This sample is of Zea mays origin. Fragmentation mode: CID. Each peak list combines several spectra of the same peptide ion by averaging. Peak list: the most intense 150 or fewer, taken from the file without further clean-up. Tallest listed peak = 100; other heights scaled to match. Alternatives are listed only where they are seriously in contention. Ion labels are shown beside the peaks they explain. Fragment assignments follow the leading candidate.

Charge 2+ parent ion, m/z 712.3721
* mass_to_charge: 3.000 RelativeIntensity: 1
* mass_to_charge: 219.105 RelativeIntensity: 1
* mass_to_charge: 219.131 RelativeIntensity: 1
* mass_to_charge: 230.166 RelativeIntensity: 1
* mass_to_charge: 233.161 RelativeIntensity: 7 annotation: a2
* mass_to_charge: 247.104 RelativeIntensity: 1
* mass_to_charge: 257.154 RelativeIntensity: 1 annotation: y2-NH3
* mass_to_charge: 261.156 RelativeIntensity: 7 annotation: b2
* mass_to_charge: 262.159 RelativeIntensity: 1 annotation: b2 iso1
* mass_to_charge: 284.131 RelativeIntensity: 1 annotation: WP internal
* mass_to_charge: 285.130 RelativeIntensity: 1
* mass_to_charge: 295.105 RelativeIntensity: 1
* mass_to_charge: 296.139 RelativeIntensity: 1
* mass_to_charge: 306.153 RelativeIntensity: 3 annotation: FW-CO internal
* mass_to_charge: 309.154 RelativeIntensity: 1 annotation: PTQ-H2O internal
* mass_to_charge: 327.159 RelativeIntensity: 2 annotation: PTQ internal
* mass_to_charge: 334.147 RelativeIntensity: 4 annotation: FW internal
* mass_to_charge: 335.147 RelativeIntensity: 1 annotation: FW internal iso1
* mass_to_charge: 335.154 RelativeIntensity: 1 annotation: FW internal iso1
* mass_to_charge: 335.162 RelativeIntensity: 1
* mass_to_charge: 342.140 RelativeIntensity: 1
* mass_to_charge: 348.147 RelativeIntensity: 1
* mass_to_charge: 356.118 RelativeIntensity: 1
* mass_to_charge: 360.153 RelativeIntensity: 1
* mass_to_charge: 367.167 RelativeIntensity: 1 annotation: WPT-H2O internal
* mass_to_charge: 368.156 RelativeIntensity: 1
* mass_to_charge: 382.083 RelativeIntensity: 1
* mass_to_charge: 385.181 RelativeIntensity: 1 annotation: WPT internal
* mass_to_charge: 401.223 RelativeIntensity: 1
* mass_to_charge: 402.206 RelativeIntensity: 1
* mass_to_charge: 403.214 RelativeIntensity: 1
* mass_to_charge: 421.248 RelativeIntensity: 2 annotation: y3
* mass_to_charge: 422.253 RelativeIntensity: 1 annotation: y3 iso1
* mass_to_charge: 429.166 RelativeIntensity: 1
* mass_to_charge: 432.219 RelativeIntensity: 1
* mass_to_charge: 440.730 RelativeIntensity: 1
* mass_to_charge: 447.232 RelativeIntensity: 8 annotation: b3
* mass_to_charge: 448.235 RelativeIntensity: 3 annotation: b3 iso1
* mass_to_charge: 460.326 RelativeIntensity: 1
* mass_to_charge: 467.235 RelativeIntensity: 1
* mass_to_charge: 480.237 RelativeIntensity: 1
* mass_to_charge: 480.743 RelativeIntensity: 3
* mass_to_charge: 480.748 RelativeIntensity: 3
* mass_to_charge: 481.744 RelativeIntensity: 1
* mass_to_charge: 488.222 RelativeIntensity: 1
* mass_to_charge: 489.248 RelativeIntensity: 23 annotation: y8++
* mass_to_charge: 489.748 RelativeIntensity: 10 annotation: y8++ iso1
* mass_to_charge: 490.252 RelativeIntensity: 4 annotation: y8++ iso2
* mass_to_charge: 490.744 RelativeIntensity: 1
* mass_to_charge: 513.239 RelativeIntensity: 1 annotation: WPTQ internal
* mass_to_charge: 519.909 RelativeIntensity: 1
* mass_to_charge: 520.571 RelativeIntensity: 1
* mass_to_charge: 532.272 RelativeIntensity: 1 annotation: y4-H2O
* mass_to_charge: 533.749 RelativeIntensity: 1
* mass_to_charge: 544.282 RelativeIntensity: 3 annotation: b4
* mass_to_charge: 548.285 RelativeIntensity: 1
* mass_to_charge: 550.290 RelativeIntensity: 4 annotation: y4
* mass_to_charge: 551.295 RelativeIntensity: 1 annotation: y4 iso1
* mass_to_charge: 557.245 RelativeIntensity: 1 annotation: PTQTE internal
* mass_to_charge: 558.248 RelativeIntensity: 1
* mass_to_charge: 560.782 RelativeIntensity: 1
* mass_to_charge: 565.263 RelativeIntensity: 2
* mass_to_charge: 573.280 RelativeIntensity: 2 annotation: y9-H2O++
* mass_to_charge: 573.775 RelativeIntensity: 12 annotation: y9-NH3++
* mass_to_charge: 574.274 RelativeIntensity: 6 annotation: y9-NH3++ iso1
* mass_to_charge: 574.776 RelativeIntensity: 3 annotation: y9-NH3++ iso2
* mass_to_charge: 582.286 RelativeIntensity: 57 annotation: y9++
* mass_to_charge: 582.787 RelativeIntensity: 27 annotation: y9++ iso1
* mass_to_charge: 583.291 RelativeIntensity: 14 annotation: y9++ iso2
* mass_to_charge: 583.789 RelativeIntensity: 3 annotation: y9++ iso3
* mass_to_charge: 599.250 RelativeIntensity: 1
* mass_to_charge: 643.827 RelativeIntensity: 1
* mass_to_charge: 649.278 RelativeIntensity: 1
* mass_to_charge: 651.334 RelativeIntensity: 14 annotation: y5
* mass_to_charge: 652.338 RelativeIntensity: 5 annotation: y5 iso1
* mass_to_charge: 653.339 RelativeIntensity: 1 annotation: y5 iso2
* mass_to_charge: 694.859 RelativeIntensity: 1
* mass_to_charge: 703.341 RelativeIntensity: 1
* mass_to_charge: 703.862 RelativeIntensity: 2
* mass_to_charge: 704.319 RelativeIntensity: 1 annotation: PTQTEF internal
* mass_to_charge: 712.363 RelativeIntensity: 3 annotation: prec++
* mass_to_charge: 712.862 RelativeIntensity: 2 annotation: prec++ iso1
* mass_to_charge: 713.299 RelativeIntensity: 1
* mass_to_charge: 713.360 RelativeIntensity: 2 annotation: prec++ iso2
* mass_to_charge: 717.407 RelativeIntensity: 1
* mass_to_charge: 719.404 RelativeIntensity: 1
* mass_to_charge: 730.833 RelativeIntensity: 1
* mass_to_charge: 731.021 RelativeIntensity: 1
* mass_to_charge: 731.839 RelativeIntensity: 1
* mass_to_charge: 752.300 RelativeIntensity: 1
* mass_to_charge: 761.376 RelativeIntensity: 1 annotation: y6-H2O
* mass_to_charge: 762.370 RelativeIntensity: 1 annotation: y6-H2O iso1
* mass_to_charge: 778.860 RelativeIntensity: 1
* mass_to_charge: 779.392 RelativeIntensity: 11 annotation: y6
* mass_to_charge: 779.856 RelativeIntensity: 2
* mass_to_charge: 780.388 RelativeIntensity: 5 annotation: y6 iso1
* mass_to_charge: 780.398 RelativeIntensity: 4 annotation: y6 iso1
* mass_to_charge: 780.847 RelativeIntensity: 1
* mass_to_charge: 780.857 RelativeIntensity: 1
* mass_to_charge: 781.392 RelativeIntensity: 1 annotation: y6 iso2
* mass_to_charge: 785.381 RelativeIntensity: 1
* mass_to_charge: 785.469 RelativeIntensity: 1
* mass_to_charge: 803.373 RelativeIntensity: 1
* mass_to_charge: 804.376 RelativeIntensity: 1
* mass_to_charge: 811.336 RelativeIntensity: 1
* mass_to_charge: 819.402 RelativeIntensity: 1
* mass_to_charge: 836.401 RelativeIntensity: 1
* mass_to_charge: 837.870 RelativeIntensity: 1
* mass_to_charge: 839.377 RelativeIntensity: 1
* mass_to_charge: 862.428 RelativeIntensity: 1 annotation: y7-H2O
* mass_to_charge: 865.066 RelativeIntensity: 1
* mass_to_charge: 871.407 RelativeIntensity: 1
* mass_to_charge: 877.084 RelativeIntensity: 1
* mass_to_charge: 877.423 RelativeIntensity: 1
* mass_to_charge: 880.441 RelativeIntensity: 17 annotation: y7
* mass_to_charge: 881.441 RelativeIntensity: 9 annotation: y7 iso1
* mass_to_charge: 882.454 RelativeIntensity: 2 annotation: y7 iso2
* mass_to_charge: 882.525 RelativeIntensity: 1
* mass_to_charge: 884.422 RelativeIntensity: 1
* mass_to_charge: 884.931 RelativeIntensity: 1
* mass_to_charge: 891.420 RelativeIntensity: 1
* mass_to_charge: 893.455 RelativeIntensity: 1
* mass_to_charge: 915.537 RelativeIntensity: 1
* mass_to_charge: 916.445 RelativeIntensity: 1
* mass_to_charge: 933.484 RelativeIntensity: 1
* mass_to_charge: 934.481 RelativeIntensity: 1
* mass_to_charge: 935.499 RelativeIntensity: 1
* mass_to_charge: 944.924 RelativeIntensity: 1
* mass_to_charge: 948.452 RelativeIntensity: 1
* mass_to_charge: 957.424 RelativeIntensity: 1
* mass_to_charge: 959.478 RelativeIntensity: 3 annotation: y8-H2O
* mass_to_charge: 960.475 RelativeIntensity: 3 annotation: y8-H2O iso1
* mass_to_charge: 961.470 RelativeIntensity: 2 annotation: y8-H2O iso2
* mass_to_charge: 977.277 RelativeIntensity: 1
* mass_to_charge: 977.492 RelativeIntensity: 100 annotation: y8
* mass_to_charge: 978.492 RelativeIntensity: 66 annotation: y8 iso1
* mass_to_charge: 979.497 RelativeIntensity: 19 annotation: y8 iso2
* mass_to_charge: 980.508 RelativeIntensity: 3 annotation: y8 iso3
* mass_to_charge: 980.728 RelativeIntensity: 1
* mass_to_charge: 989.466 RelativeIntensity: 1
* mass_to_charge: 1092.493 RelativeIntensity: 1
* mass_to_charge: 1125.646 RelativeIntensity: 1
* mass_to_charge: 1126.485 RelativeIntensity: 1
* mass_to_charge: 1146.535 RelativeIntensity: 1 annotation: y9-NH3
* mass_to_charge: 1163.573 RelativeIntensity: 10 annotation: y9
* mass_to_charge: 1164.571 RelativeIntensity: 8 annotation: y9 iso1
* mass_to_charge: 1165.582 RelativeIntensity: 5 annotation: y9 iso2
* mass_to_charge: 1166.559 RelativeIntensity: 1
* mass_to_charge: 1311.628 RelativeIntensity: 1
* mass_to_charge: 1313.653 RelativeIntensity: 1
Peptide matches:
  LFWPTQTEFVR (0.99)
Chemical formula: C69H98N16O17 | Monoisotopic mass: 1422.7296 Da | Matched intensity: 86%